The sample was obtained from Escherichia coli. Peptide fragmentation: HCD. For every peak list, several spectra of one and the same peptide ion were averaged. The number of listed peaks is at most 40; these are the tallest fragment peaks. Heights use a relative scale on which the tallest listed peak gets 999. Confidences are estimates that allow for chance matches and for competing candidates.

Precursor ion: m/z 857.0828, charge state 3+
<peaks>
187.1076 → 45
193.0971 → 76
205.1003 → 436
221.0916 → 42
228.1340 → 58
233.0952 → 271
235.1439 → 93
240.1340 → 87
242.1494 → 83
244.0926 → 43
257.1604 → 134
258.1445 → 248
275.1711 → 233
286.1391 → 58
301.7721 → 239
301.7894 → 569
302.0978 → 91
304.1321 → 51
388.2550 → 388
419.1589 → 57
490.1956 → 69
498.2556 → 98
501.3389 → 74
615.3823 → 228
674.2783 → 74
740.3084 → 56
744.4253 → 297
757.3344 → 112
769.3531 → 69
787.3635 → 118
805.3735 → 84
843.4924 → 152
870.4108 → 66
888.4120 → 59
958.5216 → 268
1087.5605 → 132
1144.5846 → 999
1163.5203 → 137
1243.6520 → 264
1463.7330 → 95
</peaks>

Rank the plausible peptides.
TMADATTLTEAGYVGEDVENIIQK (high, 99%)

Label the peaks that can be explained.
GY-CO internal at 193.0971 | a2 at 205.1003 | GY internal at 221.0916 | NI internal at 228.1340 | b2 at 233.0952 | IQ internal at 242.1494 | EN internal at 244.0926 | y2-H2O at 257.1604 | y2-NH3 at 258.1445 | y2 at 275.1711 | VGE internal at 286.1391 | GED internal at 302.0978 | b3 at 304.1321 | y3 at 388.2550 | b4 at 419.1589 | b5 at 490.1956 | y4 at 501.3389 | y5 at 615.3823 | b7-H2O at 674.2783 | y6 at 744.4253 | b8-H2O at 787.3635 | b8 at 805.3735 | y7 at 843.4924 | b9-H2O at 888.4120 | y8 at 958.5216 | y9 at 1087.5605 | y10 at 1144.5846 | b12 at 1163.5203 | y11 at 1243.6520 | y13 at 1463.7330